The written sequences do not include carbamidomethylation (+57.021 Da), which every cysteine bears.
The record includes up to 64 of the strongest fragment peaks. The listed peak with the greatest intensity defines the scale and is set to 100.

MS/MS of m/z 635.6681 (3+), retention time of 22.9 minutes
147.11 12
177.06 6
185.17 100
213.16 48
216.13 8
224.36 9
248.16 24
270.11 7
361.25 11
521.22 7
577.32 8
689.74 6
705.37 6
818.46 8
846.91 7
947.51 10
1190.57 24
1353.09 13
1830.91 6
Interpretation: LVASESKNEELQSELTK
How sure: very strong
Precursor mass error: +4.5 ppm | Bonds covered: 9 of 16 | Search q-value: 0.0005 | Source protein: GRIP domain-containing protein (SMACR_06837, A0A8S8ZL06) | Observed mass: 1903.982 Da
Labelled peaks:
- y1, 147.11
- a2, 185.17
- b2, 213.16
- internal SK, 216.13
- y2, 248.16
- y3, 361.25
- y5, 577.32
- y6, 705.37
- y7, 818.46
- y15 2+, 846.91
- y8, 947.51
- y10, 1190.57

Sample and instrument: Sample species: Sordaria macrospora. The sample: genotype: wild type; medium: SWG medium. Protease for the digest: trypsin. MS/MS on Q Exactive HF, fragmentation by HCD.